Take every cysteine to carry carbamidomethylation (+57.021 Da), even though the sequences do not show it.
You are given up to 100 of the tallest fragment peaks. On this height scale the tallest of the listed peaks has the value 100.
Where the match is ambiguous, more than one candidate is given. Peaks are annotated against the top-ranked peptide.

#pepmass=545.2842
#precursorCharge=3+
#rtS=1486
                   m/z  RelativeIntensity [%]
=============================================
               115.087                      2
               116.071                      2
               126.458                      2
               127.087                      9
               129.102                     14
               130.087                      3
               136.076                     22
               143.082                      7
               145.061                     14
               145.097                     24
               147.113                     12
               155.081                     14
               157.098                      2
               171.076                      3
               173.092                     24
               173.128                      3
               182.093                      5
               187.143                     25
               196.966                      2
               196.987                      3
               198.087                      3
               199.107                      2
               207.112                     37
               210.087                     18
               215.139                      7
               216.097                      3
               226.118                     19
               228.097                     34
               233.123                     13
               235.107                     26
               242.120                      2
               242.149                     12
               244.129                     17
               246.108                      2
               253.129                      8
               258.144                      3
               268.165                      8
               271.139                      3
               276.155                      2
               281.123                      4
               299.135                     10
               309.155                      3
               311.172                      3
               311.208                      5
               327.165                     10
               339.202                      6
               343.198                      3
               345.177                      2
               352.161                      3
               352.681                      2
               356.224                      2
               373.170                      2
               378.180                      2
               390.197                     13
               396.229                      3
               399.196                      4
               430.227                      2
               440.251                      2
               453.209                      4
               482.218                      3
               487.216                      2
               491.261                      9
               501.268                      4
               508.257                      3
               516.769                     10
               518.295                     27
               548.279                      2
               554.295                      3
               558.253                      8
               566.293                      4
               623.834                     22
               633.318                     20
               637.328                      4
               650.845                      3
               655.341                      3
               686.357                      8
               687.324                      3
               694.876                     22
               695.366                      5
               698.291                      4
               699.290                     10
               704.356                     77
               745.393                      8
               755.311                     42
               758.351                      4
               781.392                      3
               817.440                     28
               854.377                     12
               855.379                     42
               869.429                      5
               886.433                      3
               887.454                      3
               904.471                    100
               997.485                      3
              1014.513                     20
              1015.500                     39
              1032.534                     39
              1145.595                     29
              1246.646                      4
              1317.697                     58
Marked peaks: 147.113 y1, 276.155 y2, 390.197 y3, 518.295 y4, 633.318 y5, 704.356 y6, 352.681 y6^2, 817.440 y7, 904.471 y8, 1032.534 y9, 516.769 y9^2, 623.834 y11^2, 1317.697 y12, 694.876 y13^2, 745.393 y14^2, 145.061 b2, 246.108 b3, 129.102 y1-H2O, 130.087 y1-NH3, 258.144 y2-H2O, 373.170 y3-NH3, 501.268 y4-NH3, 687.324 y6-NH3, 1014.513 y9-H2O, 1015.500 y9-NH3, 508.257 y9-NH3^2, 650.845 y12-NH3^2, 228.097 b3-H2O, 299.135 b4-H2O, 115.087 AA-CO internal, 143.082 AA internal, 145.097 TA-CO internal, 155.081 TA-H2O internal, 173.092 TA internal, 187.143 TI-CO internal, 198.087 QS-H2O internal, 215.139 TI internal, 216.097 QS internal, 242.149 IQ internal, 244.129 DK internal, 343.198 TIQ internal, 345.177 TAAT internal, 430.227 TIQS internal, 487.216 DKNE internal
Best hit: GSTAATIQSIADKNEK
ID confidence: firm, 99%
PTMs: none; Calculated mass: 1632.8319 Da; Error: -0.7 ppm; Share of listed intensity explained: 62%; Protein match: SMP domain-containing protein (SMACR_03184, A0A8S9A5M4); Protein positions: 103-118

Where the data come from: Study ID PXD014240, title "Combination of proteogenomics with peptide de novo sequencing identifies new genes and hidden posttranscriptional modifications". The sample analysed here came from Sordaria macrospora. Sample details: strain: R19027 (wild type); genotype: wild type; genome: PRJNA391581; material: mycelium; time: 7 days; medium: BMM liquid medium; method: trypsin digestion, pH 8. Digestion: trypsin.